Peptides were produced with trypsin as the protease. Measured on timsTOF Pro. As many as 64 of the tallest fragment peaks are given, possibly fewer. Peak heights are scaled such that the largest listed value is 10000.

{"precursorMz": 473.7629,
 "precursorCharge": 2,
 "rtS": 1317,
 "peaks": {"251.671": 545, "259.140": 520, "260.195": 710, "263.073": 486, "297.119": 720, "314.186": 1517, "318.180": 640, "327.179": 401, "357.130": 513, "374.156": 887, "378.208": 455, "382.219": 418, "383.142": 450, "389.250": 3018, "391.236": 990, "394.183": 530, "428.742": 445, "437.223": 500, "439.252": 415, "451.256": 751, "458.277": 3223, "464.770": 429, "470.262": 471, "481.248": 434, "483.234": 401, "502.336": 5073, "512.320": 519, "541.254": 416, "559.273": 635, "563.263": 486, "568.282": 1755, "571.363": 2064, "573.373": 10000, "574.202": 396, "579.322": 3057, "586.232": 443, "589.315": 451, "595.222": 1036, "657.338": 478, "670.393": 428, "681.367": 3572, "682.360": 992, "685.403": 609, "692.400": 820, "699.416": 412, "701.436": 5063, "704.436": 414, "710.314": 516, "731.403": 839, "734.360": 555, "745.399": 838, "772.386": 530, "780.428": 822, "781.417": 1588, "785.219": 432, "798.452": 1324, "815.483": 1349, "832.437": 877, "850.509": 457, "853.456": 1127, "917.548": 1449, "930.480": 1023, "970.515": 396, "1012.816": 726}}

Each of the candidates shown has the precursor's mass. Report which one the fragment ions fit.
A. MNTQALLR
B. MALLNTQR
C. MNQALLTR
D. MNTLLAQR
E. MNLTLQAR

The answer is MNQALLTR, option C. The number of matched b and y ions is 2 for A, 1 for B, 7 for C, 2 for D and 2 for E.

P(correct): 99%
Interpreted peaks:
y3: 389.250
y4: 502.336
y4++: 251.671
y5: 573.373
y6: 701.436
y7: 815.483
b3: 374.156
y2-NH3: 259.140
y7-NH3: 798.452
b5-NH3: 541.254